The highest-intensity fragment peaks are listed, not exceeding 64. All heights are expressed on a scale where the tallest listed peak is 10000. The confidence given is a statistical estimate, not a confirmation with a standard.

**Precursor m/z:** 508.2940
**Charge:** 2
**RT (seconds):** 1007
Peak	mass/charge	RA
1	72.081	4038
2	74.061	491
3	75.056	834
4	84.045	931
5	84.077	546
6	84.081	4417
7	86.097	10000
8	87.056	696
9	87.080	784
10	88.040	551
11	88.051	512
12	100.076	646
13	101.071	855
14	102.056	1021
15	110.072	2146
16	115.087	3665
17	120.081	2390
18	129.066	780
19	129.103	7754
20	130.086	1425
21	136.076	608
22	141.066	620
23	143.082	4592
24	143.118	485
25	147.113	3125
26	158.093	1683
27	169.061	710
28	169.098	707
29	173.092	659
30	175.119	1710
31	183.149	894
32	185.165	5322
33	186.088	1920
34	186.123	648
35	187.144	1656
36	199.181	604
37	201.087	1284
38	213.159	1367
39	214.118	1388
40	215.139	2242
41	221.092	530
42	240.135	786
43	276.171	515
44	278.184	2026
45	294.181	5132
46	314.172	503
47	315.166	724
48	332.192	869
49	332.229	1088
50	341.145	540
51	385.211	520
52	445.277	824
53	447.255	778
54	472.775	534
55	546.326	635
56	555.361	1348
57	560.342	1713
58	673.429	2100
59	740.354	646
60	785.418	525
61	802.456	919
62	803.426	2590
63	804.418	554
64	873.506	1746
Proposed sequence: AAAEILDGKK
How sure: high, 99%
Runners-up: none
Mods: none; Formula: C44H78N12O15; Monoisotopic mass: 1014.5710 Da; Precursor mass error: +2.4 ppm; Explained intensity: 46%; Backbone bonds with an ion: 8 of 9; From protein: 3-isopropylmalate dehydratase large subunit (leuC, B0MIU0); Taxon: Anaerostipes caccae; Residues the ladder does not order: G8-K9
Explained peaks:
imm(E-H2O)	84.045
imm(K-NH3)	84.081
imm(L/I)	86.097
imm(D)	88.040
imm(E)	102.056
a2	115.087
y1-H2O	129.103
y1-NH3	130.086
b2	143.082
y1	147.113
a3	186.123
b3	214.118
AEI internal	314.172
y3	332.229
AAEI internal	385.211
y4	447.255
y9²⁺	472.775
y5	560.342
y6	673.429
y8	873.506

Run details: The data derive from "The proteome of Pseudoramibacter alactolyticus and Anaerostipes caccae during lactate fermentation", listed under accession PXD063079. Species in the dataset: Anaerostipes caccae and Pseudoramibacter alactolyticus. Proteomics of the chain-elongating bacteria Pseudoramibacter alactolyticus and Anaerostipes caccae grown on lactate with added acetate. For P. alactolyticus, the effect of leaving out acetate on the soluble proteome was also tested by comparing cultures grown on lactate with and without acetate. Mid-exponential cell pellets lysed by bead beating in deoxycholate/B-PER, TCA precipitation, reduction/alkylation, trypsin digestion, C18 tip cleanup; label-free nanoLC-MS/MS on Q Exactive, C18, positive mode, Top10 DDA. Sample conditions: material: cells; time: mid-exponential phase. Digestion of the proteins employed trypsin. MS/MS on Q Exactive, fragmentation by HCD.